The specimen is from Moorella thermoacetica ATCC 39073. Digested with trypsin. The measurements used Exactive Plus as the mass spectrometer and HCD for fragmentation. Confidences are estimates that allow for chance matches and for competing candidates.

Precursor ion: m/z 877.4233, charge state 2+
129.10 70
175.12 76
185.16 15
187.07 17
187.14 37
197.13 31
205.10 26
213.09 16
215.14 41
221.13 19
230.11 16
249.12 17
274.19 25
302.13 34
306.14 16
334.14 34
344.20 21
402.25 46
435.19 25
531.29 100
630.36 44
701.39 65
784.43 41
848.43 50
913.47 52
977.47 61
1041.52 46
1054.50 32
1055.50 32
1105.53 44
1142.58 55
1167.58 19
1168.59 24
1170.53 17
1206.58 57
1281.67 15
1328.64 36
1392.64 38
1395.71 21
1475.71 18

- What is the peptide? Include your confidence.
  LTFGETQEM[Oxidation]AVEQVR, probability 0.99

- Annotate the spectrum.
  175.12 → y1
187.07 → internal GE
187.14 → a2
197.13 → b2-18
205.10 → internal FG
215.14 → b2
221.13 → internal TF-28
230.11 → internal TQ
249.12 → internal TF
274.19 → y2
306.14 → internal TFG
334.14 → internal FGE
344.20 → b3-18
402.25 → y3
435.19 → internal TFGE
531.29 → y4
630.36 → y5
701.39 → y6
784.43 → y7-64
848.43 → y7
913.47 → y8-64
977.47 → y8
1105.53 → y9
1142.58 → y10-64
1206.58 → y10
1328.64 → y12-64
1392.64 → y12
1475.71 → y13-64

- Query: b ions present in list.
  b2.

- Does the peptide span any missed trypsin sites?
  No, none.